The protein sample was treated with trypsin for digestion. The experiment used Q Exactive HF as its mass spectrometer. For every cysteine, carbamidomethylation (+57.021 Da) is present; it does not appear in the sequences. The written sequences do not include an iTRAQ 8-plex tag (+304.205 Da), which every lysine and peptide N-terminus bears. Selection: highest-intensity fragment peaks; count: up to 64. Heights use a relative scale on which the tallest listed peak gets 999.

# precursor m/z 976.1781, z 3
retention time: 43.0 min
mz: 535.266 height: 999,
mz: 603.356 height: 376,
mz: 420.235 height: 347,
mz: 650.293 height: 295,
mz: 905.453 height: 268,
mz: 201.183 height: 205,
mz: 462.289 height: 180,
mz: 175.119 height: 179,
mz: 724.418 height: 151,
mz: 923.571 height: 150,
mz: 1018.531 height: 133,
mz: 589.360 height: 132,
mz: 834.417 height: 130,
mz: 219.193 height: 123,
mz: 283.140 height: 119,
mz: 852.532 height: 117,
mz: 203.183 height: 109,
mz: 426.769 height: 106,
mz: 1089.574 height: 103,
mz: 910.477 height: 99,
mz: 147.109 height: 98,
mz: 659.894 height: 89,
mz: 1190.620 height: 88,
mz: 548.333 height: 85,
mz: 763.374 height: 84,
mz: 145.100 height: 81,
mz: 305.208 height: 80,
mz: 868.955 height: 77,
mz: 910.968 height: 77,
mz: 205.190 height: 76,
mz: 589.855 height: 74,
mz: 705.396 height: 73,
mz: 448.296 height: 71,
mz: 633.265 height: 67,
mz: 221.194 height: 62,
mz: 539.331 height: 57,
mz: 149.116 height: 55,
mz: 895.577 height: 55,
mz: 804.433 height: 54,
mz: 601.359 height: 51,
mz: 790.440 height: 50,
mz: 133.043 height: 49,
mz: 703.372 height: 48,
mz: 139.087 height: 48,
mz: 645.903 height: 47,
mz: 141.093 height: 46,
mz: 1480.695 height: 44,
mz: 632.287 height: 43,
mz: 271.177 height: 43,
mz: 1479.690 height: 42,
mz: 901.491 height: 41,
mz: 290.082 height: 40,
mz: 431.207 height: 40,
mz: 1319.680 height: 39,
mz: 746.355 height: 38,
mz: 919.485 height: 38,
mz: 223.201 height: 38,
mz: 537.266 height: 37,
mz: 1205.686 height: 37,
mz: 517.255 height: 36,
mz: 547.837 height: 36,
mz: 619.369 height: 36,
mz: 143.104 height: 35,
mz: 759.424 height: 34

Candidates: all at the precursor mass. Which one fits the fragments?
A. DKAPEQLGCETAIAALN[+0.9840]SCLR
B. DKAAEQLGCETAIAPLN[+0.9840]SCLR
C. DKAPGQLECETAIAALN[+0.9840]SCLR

Answer: C
b and y ions matched in the spectrum: 20 for A, 9 for B and 24 for C.

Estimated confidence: confident
Explained peaks:
Imm-C(cam): 133.043
y1: 175.119
y2-NH3: 271.177
int. PGQ: 283.140
int. EC: 290.082
b1: 420.235
b2++: 426.769
y3-NH3: 431.207
b3++: 462.289
y4-H2O: 517.255
y4: 535.266
b5++: 539.331
b6++: 603.356
y5-H2O: 632.287
y5-NH3: 633.265
y5: 650.293
b7++: 659.894
b8++: 724.418
y6-NH3: 746.355
y6: 763.374
b9++: 804.433
y7: 834.417
b2: 852.532
b10++: 868.955
a3: 895.577
y8: 905.453
b11-H2O++: 910.477
b11-NH3++: 910.968
b11++: 919.485
b3: 923.571
y9: 1018.531
y10: 1089.574
y11: 1190.620
b6: 1205.686
y12: 1319.680
y13: 1479.690
y13 isotope: 1480.695